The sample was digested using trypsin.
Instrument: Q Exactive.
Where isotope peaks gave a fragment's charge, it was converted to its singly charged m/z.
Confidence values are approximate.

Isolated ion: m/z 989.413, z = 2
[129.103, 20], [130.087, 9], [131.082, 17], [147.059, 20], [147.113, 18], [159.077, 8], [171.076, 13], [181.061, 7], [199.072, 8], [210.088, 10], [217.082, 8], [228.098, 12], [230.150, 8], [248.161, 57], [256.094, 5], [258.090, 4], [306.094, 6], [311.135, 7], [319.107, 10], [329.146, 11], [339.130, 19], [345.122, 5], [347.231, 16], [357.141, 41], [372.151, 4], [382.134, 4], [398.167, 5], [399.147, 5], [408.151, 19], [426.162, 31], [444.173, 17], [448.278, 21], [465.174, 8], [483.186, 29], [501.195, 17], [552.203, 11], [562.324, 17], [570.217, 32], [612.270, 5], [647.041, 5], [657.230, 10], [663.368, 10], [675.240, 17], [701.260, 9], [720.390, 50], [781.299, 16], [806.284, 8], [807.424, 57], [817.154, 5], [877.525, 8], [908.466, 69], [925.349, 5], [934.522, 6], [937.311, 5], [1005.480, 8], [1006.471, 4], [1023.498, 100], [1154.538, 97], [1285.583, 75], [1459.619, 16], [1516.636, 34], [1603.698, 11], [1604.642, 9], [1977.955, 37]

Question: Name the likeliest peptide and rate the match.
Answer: ESGTSGC(pam)MMDTSGTNTVTK
ID confidence: fairly high, 90%
Alternatives: none found

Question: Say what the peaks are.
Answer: y1-H2O 129.103, y1-NH3 130.087, int GT-CO 131.082, y1 147.113, int GT 159.077, b2-H2O 199.072, b2 217.082, y2-H2O 230.150, y2 248.161, b3-H2O 256.094, int C(pam)M 306.094, int SGC(pam) 319.107, y3 347.231, b4-H2O 357.141, b5-H2O 444.173, y4 448.278, b6-H2O 501.195, y5 562.324, y6 663.368, b7-H2O 675.240, y7 720.390, b8-H2O 806.284, y8 807.424, y9 908.466, y10-H2O 1005.480, y10-NH3 1006.471, y10 1023.498, y11 1154.538, y12 1285.583, y13 1459.619, y14 1516.636

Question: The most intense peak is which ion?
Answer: The peak at m/z 1023.498 is the ion y10, which here means the last 10 residues (DTSGTNTVTK), charge 1+.

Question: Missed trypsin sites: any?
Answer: None.

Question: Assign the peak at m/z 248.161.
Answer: It is y2 at m/z 248.161: the last 2 residues (TK), charge 1+.